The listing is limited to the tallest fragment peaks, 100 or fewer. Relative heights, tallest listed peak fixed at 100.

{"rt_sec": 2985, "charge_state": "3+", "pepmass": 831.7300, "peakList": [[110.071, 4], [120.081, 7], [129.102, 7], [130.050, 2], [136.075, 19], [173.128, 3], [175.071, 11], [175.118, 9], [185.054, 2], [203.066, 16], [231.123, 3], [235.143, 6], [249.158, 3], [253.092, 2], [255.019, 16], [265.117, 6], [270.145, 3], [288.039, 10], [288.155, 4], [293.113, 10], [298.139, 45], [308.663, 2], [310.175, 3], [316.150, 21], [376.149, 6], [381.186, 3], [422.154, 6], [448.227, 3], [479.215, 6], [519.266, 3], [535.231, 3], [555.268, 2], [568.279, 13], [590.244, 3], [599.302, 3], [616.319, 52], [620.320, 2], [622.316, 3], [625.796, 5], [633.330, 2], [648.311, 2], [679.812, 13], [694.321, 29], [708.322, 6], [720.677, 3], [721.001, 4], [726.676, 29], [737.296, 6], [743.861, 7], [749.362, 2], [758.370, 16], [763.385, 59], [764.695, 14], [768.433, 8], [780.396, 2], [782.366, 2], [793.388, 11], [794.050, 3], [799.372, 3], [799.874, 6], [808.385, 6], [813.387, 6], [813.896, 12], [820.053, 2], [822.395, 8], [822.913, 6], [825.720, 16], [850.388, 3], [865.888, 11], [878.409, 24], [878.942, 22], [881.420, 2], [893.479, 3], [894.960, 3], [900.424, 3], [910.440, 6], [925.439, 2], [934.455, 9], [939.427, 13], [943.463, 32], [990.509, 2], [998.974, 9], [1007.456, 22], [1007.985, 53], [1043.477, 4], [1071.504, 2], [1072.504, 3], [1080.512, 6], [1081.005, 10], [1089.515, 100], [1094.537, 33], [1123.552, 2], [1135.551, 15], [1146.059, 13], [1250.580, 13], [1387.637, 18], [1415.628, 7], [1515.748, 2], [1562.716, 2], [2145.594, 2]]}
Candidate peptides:
1) DSIYEELQKHDKEDFPASWR, 99%
Formula: C111H161N29O37
Matched intensity: 81%
Source protein: Bis(5'-adenosyl)-triphosphatase (FHIT, P49789)
Position in protein: 111-130
Taxon: Homo sapiens
Order not fixed by the main ion series: S18-W19
Fragment matches: Imm-H 110.071, Imm-F 120.081, Imm-Y 136.075, a2 175.071, y1 175.118, b2-H2O 185.054, b2 203.066, internal HD 253.092, internal YE-CO 265.117, a3 288.155, internal YE 293.113, b3-H2O 298.139, y5++ 308.663, b3 316.150, internal KHD 381.186, internal YEE 422.154, y3 448.227, b4 479.215, y4 519.266, y9++ 568.279, b5-H2O 590.244, y5-NH3 599.302, y5 616.319, y10++ 625.796, b11++ 679.812, y11++ 694.321, y17+++ 726.676, b6 737.296, b12++ 743.861, y12-H2O++ 749.362, y12++ 758.370, y6 763.385, y19+++ 793.388, b13-H2O++ 799.372, b13-NH3++ 799.874, b13++ 808.385, y13-H2O++ 813.387, y13-NH3++ 813.896, y13++ 822.395, precursor-H2O+++ 825.720, b7 850.388, b14++ 865.888, y7 878.409, y14++ 878.942, y15-H2O++ 934.455, b15++ 939.427, y15++ 943.463, y16-H2O++ 998.974, y8 1007.456, y16++ 1007.985, y17-H2O++ 1080.512, y17-NH3++ 1081.005, y17++ 1089.515, y9 1135.551, y18++ 1146.059, y10 1250.580, y11 1387.637, y12 1515.748

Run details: The origin of the sample is Homo sapiens. The spectra were recorded with HCD fragmentation.